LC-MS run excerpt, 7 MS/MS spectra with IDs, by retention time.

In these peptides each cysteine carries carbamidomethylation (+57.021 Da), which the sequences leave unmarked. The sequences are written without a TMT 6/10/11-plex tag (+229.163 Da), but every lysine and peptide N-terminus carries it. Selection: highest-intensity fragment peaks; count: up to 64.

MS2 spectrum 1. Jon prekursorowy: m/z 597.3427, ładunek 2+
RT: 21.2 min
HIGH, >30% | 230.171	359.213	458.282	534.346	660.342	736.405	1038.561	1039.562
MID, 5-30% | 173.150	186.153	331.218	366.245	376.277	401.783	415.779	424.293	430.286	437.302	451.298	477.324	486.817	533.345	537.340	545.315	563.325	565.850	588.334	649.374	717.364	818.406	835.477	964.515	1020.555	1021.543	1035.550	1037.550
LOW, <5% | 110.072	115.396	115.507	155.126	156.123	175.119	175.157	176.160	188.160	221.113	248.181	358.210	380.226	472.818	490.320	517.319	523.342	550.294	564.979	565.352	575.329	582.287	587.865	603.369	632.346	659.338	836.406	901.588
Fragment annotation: 230.17 = intact tag, 331.22 = a1+, 359.21 = b1+, 376.28 = y1+, 430.29 = a2+, 458.28 = b2+, 477.32 = y2+, 517.32 = a3+, 534.35 = y3+, 545.32 = b3+, 588.33 = parent-H2O++, 632.35 = y4-NH3+, 649.37 = y4+, 660.34 = b4+, 717.36 = b5+, 736.41 = y5+, 818.41 = b6+, 835.48 = y6+
What it could be:
  EVSN(deam)GTK (confidence 0.99)

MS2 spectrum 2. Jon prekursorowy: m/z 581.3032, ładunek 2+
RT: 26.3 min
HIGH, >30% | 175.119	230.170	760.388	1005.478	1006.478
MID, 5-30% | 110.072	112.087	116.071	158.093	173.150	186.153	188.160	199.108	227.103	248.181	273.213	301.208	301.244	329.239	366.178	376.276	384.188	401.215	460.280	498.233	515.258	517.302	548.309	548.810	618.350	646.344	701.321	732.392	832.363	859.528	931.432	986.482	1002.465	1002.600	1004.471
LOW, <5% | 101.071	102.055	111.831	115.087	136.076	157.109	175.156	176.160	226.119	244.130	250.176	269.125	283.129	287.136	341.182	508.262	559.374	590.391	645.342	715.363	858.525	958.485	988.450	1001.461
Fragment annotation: 102.06 = imm(E), 112.09 = imm(R-NH3), 157.11 = y1-H2O+, 158.09 = y1-NH3+, 175.12 = y1+, 199.11 = internal PE-CO, 227.10 = internal PE, 230.17 = intact tag, 287.14 = y2-NH3+, 301.24 = a1+, 329.24 = b1+, 384.19 = y3-NH3+, 401.22 = y3+, 460.28 = b2+, 498.23 = y4-NH3+, 515.26 = y4+, 517.30 = b3+, 618.35 = a4+, 646.34 = b4+, 701.32 = y6+, 732.39 = a5+, 760.39 = b5+, 832.36 = y7+, 958.49 = a7+, 986.48 = b7+
What it could be:
  VMGENPER isolated at M+1 (confidence 0.99)

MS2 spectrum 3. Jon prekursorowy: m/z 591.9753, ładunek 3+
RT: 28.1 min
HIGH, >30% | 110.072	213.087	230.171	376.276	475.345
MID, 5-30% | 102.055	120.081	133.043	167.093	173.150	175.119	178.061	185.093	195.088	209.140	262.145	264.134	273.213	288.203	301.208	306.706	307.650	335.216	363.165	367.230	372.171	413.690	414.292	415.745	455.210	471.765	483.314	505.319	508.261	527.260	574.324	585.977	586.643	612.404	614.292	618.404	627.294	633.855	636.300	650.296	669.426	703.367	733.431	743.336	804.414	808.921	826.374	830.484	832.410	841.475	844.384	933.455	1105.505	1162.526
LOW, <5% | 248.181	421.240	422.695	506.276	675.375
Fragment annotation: 102.06 = imm(E), 110.07 = imm(H), 133.04 = imm(C(cam)), 167.09 = internal GH-CO, 195.09 = internal GH, 230.17 = intact tag, 273.21 = a1+, 301.21 = b1+, 306.71 = y3++, 335.22 = y4++, 376.28 = y1+, 414.29 = b2+, 421.24 = y6++, 471.77 = y7++, 475.35 = y2+, 574.32 = b3+, 585.98 = parent-H2O+++, 612.40 = y3+, 650.30 = b10++, 669.43 = y4+, 675.38 = a4+, 703.37 = b4+, 804.41 = a5+, 832.41 = b5+, 841.48 = y6+, 933.46 = b6+, 1105.51 = b8+, 1162.53 = b9+
What it could be:
  AICEETGN(deam)GHVK (confidence 0.90)

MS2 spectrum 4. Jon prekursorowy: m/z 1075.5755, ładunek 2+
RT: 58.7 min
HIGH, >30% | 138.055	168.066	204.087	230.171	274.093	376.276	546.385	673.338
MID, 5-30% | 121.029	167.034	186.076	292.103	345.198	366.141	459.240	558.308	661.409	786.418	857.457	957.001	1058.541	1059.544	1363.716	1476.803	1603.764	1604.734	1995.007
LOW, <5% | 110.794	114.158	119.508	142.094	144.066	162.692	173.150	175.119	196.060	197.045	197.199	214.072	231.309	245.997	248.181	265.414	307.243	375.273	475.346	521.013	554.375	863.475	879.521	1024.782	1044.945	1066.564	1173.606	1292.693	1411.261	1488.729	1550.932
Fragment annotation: 230.17 = intact tag, 345.20 = b1+, 376.28 = y1+, 459.24 = b3+, 475.35 = y2+, 546.39 = y3+, 558.31 = b4+, 661.41 = y4+, 673.34 = b5+, 786.42 = b6+, 857.46 = b7+, 863.48 = y6+, 1059.54 = b9+, 1066.56 = parent-NH3++, 1173.61 = b10+, 1292.69 = y10+, 1363.72 = y11+, 1476.80 = y12+, 1488.73 = b13+, 1603.76 = b14+
What it could be:
  DGGVDIATTNLSDDAVK isolated at M+1 (confidence 0.99)

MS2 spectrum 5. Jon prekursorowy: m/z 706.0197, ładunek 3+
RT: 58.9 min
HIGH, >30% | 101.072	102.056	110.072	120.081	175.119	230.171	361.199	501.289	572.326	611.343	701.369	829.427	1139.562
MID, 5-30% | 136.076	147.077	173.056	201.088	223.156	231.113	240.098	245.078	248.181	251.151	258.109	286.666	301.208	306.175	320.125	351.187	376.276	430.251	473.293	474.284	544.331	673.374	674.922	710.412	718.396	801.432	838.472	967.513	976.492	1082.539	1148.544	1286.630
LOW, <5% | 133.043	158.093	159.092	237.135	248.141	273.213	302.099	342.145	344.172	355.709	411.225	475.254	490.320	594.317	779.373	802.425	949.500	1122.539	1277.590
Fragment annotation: 101.07 = imm(Q), 102.06 = imm(E), 110.07 = imm(H), 120.08 = imm(F), 158.09 = y1-NH3+, 159.09 = imm(W), 173.06 = internal GD, 175.12 = y1+, 201.09 = internal EA, 223.16 = internal HI-CO, 230.17 = intact tag, 237.14 = internal VH, 240.10 = internal EQ-H2O, 245.08 = internal DE, 251.15 = internal HI, 258.11 = internal EQ, 273.21 = a1+, 301.21 = b1+, 302.10 = internal GDE, 306.18 = y4++, 320.13 = internal FGD, 344.17 = y2-NH3+, 355.71 = y5++, 361.20 = y2+, 411.23 = y6-NH3++, 430.25 = b2+, 473.29 = a3+, 474.28 = y3+, 475.25 = y7-H2O++, 501.29 = b3+, 544.33 = a4+, 572.33 = b4+, 594.32 = y4-NH3+, 611.34 = y4+, 673.37 = a5+, 701.37 = b5+, 710.41 = y5+, 801.43 = a6+, 829.43 = b6+, 838.47 = y6+, 949.50 = y7-H2O+, 967.51 = y7+, 976.49 = b7+, 1082.54 = y8+, 1122.54 = y9-NH3+, 1139.56 = y9+, 1148.54 = b9+, 1277.59 = b10+, 1286.63 = y10+
What it could be:
  AEAAEQFGDEQVHIWR isolated at M+1 (confidence 0.99)

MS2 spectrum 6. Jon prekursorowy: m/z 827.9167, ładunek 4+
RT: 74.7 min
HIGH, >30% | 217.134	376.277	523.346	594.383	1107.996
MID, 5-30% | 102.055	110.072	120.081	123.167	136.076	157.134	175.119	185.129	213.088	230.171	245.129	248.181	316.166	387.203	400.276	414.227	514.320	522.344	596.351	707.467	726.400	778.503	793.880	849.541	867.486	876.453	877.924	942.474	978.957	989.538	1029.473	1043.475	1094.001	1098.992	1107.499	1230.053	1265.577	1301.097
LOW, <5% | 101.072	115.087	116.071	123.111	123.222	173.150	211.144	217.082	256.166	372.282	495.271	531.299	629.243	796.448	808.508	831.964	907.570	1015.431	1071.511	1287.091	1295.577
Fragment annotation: 102.06 = imm(E), 120.08 = imm(F), 157.13 = internal AL-CO, 185.13 = internal AL, 213.09 = internal PD, 217.08 = internal DT, 217.13 = internal PF-CO, 230.17 = intact tag, 245.13 = internal PF, 256.17 = internal AAL, 316.17 = internal PFA, 372.28 = a2+, 376.28 = y1+, 387.20 = internal PFAA, 400.28 = b2+, 514.32 = b3+, 523.35 = y2+, 594.38 = y3+, 629.24 = internal PASDEE, 707.47 = y4+, 726.40 = b5+, 778.50 = y5+, 793.88 = b12++, 849.54 = y6+, 877.92 = b14++, 942.47 = b7+, 978.96 = b16++, 1043.48 = b17++, 1071.51 = b8+, 1098.99 = b18-H2O++, 1108.00 = b18++, 1230.05 = b20++, 1265.58 = b21++, 1301.10 = b22++
What it could be:
  GINPDTDEEETRPASDEEPFAALAFK isolated at M+1 (confidence 0.99)

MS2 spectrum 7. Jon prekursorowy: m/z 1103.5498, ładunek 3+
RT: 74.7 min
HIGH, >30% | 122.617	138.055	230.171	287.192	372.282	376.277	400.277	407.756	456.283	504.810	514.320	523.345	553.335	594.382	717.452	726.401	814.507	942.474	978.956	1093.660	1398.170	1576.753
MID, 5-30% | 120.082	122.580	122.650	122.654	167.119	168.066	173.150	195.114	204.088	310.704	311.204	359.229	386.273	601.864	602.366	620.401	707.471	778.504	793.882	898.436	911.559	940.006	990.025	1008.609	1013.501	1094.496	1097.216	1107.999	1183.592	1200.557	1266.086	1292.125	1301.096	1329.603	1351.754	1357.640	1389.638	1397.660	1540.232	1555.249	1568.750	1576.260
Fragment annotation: 120.08 = imm(F), 230.17 = intact tag, 287.19 = b1+, 372.28 = a2+, 376.28 = y1+, 400.28 = b2+, 514.32 = b3+, 523.35 = y2+, 594.38 = y3+, 707.47 = y4+, 726.40 = b5+, 778.50 = y5+, 793.88 = b12++, 942.47 = b7+, 978.96 = b16++, 990.03 = y16++, 1093.66 = y8+, 1097.22 = parent-H2O+++, 1108.00 = b18++, 1183.59 = y19++, 1200.56 = b9+, 1301.10 = b22++, 1329.60 = b10+, 1351.75 = y10+, 1357.64 = b23++, 1397.66 = y23++, 1398.17 = y23++ isotope, 1568.75 = b12-H2O+
What it could be:
  GINPDTDEEETRPASDEEPFAALAFK isolated at M+1 (confidence 0.99)

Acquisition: Digest: trypsin. Setup: Q Exactive, HCD.